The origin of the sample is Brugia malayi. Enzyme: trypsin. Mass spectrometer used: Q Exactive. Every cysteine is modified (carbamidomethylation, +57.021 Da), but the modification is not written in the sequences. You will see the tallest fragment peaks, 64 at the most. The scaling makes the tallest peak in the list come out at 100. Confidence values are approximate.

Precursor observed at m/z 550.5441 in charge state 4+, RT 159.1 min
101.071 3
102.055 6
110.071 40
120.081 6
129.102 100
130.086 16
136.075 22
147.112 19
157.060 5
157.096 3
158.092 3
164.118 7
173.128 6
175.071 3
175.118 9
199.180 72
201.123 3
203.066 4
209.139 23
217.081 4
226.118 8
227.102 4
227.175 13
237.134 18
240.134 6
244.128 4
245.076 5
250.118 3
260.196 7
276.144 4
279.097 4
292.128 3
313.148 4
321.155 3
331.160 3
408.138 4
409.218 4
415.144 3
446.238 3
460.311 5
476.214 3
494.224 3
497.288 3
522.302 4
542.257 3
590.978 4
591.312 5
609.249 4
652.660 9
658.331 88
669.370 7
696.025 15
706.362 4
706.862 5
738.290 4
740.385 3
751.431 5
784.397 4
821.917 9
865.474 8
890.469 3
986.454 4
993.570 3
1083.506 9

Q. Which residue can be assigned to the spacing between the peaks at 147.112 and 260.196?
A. That is a gap of 113.084, so it matches leucine or isoleucine (L/I) (residue mass 113.084).

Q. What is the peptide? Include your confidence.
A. LISDKYDELEKNYQSLIK
Reliability: secure, 99%
Runners-up: nothing close

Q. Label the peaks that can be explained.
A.
- 101.071: immonium Q
- 102.055: immonium E
- 129.102: y1-H2O
- 130.086: y1-NH3
- 136.075: immonium Y
- 147.112: y1
- 173.128: internal-IS-CO
- 175.071: internal-SD-CO
- 199.180: a2
- 201.123: internal-IS
- 203.066: internal-SD
- 217.081: internal-DE-CO
- 227.175: b2
- 244.128: internal-DK
- 245.076: internal-DE
- 260.196: y2
- 279.097: internal-YD
- 292.128: internal-YQ
- 313.148: internal-SDK-H2O
- 331.160: internal-SDK
- 408.138: internal-YDE
- 460.311: y4
- 494.224: internal-SDKY
- 497.288: y8++
- 590.978: y14+++
- 591.312: y14+++ isotope
- 658.331: y16+++
- 696.025: y17+++
- 740.385: y12++
- 751.431: y6
- 821.917: y13++
- 865.474: y7
- 993.570: y8
Probable second peptide in the scan: HVSIKPSDDFLAYR/3 at m/z 549.95, with y1 175.118, b2 237.134, y3 409.218, y4 522.302, y5 669.370, y6 784.397, y8 986.454, y9 1083.506